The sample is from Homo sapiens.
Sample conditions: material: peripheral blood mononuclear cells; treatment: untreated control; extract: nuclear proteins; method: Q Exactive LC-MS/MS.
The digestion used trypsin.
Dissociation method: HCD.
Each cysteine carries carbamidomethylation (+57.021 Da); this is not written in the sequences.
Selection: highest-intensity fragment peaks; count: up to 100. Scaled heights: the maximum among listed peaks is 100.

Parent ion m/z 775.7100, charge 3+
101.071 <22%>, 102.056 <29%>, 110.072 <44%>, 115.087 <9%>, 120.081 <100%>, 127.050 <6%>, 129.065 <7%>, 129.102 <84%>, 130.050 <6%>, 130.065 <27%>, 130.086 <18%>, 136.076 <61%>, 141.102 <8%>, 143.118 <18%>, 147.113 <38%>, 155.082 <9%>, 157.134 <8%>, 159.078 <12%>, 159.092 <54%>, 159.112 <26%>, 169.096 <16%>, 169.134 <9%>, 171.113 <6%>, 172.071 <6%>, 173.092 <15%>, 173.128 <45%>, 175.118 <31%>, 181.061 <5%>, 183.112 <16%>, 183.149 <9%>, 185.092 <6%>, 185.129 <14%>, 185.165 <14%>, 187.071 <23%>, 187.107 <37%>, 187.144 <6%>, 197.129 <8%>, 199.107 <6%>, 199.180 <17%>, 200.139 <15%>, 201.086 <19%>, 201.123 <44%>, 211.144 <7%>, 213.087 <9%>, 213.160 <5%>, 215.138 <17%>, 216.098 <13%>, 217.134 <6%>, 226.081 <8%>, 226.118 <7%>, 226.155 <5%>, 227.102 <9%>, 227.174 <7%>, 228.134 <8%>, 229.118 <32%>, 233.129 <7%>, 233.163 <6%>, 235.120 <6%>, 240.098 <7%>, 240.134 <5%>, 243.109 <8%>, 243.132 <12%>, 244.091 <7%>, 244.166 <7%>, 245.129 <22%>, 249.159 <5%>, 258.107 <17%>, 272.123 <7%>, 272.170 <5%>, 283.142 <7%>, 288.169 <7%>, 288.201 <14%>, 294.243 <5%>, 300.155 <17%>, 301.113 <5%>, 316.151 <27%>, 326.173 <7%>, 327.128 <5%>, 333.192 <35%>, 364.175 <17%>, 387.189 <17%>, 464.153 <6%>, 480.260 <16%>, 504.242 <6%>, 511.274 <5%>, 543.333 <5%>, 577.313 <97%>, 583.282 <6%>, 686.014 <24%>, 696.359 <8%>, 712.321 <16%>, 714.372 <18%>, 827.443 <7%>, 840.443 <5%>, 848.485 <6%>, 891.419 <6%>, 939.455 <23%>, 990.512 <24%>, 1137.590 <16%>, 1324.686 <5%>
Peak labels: 147.113 = y1 | 333.192 = y2 | 480.260 = y3 | 577.313 = y4 | 714.372 = y5 | 990.512 = y7 | 1137.590 = y8 | 187.107 = b2 | 129.102 = y1-H2O | 130.086 = y1-NH3 | 169.096 = b2-H2O | 159.112 = a2 | 243.109 = AGN internal | 258.107 = DAA internal | 300.155 = LDA internal | 301.113 = GNE internal | 316.151 = SLD internal | 387.189 = SLDA internal | 102.056 = immonium E | 110.072 = immonium H | 120.081 = immonium F | 136.076 = immonium Y | 159.092 = immonium W
Rank 1: VSLDAAGNEGSWFYIHPFWK at M+1 [90%]
Elemental formula: C112H150N26O29
Share of listed intensity explained: 48%
From protein: Inositol 1,4,5-trisphosphate-gated calcium channel ITPR2 (ITPR2, Q14571)
Location: 149-168
Taxon: Homo sapiens
Order taken from the database: V1-S2, L3-W12, Y14-I15